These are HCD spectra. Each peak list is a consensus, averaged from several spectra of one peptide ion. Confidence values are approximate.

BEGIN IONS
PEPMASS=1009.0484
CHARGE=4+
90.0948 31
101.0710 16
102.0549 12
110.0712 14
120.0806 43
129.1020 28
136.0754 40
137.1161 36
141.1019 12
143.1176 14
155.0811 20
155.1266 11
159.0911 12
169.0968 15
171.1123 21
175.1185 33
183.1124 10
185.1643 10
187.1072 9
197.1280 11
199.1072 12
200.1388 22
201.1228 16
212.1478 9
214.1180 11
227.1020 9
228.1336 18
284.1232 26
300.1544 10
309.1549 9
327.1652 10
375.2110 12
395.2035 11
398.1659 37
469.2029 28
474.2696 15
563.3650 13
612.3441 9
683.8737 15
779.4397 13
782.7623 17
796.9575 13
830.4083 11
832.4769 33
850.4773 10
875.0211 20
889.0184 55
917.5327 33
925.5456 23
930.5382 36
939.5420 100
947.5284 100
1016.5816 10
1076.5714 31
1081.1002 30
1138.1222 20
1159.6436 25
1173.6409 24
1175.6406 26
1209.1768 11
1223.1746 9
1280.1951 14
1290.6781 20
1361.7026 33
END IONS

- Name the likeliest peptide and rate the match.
  LVNERPATTLRDLLAITPGENAVNIADVEPASELFKR 0.99

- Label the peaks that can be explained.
  175.1185 (y1) | 563.3650 (y4) | 779.4397 (y6) | 850.4773 (y7) | 947.5284 (y8) | 474.2696 (y8(2+)) | 1076.5714 (y9) | 1175.6406 (y10) | 1361.7026 (y12) | 612.3441 (b5) | 683.8737 (b12(2+)) | 796.9575 (b14(2+)) | 832.4769 (b15(2+)) | 889.0184 (b16(2+)) | 939.5420 (b17(2+)) | 1016.5816 (b19(2+)) | 1081.1002 (b20(2+)) | 1138.1222 (b21(2+)) | 1173.6409 (b22(2+)) | 782.7623 (b22(3+)) | 1223.1746 (b23(2+)) | 1280.1951 (b24(2+)) | 185.1643 (a2) | 141.1019 (PA-CO internal) | 143.1176 (AV-CO internal) | 155.0811 (PG internal) | 169.0968 (PA internal) | 171.1123 (AV internal) | 199.1072 (TP internal) | 200.1388 (NI-CO internal) | 214.1180 (VN internal) | 227.1020 (EP internal) | 228.1336 (NI internal) | 284.1232 (PGE internal) | 300.1544 (IAD internal) | 398.1659 (PGEN internal) | 469.2029 (PGENA internal) | 102.0549 (imm(E)) | 120.0806 (imm(F))

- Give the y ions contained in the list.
  y1, y4, y6, y7, y8, y9, y10 and y12.

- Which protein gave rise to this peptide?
  Glutamate synthase [NADPH] large chain (gltB, P09831), residues 821 to 857.

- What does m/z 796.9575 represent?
  The peak at m/z 796.9575 comes from b14(2+), that is, the first 14 residues (LVNERPATTLRDLL), charge 2+.

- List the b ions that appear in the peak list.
  b5, b12, b14, b15, b16, b17, b19, b20, b21, b22, b23 and b24.